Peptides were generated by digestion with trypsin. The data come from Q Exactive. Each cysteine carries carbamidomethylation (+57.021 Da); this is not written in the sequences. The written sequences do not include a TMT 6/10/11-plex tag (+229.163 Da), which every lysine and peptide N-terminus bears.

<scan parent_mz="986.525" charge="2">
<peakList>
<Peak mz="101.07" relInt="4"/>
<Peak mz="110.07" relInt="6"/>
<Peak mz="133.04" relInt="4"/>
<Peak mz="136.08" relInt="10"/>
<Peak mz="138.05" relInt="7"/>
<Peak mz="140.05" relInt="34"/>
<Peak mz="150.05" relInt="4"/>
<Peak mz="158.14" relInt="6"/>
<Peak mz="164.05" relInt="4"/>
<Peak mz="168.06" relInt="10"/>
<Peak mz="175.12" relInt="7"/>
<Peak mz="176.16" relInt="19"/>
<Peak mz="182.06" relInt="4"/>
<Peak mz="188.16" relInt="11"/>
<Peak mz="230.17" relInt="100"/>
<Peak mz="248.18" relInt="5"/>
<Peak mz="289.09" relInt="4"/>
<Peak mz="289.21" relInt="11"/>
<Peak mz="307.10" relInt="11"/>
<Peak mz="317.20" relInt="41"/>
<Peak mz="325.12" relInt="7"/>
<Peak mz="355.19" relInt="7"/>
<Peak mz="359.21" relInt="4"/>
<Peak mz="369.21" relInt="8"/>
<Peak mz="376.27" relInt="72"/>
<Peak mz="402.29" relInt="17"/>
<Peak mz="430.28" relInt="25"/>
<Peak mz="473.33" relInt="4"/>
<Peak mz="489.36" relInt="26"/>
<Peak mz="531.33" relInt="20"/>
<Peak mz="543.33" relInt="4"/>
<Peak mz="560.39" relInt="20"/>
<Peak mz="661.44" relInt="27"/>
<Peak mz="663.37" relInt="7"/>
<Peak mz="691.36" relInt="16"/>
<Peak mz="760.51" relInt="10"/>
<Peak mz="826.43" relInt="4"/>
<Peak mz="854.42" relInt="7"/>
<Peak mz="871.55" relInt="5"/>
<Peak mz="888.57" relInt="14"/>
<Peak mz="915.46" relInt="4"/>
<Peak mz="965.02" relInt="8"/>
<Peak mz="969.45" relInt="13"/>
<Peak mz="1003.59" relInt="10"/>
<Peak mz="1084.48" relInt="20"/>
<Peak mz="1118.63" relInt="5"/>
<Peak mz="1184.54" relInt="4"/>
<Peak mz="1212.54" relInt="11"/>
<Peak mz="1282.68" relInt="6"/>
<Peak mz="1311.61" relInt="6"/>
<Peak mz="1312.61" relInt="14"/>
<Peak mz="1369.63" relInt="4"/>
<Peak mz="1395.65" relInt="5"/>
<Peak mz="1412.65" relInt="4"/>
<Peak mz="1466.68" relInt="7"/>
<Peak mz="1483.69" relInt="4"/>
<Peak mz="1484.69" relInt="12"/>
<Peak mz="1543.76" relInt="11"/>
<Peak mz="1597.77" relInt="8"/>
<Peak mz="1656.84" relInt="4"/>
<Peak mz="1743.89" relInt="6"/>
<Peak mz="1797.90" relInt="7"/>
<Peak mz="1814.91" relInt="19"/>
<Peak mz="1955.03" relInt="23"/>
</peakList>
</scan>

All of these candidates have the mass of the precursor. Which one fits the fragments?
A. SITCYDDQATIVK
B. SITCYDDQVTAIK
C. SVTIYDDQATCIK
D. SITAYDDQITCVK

B
Per candidate, the matched b and y ions number 13 for A, 19 for B, 4 for C and 4 for D.

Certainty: almost certain, 99%
Peak annotations:
101.07  imm(Q)
133.04  imm(C(cam))
136.08  imm(Y)
230.17  cleaved tag
289.21  a1
317.20  b1
376.27  y1
402.29  a2
430.28  b2
489.36  y2
531.33  b3
560.39  y3
661.44  y4
663.37  a4
691.36  b4
760.51  y5
826.43  a5
854.42  b5
871.55  y6-NH3
888.57  y6
969.45  b6
1003.59  y7
1084.48  b7
1118.63  y8
1184.54  a8
1212.54  b8
1311.61  b9
1412.65  b10
1483.69  b11